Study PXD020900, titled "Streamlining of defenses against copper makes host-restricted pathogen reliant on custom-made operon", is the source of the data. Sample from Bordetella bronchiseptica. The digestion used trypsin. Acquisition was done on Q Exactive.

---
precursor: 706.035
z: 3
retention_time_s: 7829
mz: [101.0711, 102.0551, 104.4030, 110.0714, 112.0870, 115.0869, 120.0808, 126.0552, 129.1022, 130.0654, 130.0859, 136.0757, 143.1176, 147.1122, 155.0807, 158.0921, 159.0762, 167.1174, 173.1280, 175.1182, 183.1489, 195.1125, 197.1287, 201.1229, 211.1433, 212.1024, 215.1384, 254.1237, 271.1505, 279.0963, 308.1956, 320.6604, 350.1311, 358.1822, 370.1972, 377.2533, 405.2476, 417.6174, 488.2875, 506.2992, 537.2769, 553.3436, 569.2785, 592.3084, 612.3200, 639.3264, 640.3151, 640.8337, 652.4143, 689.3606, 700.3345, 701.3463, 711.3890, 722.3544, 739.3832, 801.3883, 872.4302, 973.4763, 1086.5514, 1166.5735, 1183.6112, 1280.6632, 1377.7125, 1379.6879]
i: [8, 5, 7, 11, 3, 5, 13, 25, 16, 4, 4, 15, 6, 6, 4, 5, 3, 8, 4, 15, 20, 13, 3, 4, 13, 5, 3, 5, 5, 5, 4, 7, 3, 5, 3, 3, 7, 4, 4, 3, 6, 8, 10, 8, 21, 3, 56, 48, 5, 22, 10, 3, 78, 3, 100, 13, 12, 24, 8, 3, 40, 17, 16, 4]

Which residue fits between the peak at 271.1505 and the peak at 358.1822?
The gap equals 87.0317 and corresponds to serine (S), which has a residue mass of 87.0320.

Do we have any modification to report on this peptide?
No modifications to list.

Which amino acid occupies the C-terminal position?
Arginine, i.e. R.

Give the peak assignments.
175.1182 y1 +R | 537.2769 y4 +YAQ | 700.3345 y5 +Y | 801.3883 y6 +T | 872.4302 y7 +A | 973.4763 y8 +T | 1086.5514 y9 +L | 1183.6112 y10 +P | 592.3084 y10^2 | 1280.6632 y11 +P | 640.8337 y11^2 | 1377.7125 y12 +P | 689.3606 y12^2 | 271.1505 b2 +NR | 358.1822 b3 +S | 569.2785 b5 +PN | 640.3151 b6 +A | 320.6604 b6^2 | 739.3832 b7 +V | 370.1972 b7^2 | 158.0921 y1-NH3 | 1166.5735 y10-NH3 | 254.1237 b2-NH3 | 722.3544 b7-NH3 | 612.3200 a6 | 711.3890 a7 | 167.1174 int PP-CO | 183.1489 int PL-CO | 195.1125 int PP | 197.1287 int VP | 211.1433 int PL | 212.1024 int PN | 215.1384 int LT | 308.1956 int PPL | 405.2476 int PPPL | 506.2992 int PPPLT | 101.0711 Imm-Q | 112.0870 Imm-R-NH3 | 136.0757 Imm-Y

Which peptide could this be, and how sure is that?
NRSPNAVPPPLTATYYAQR - 99%

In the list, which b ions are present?
b2, b3, b5, b6 and b7.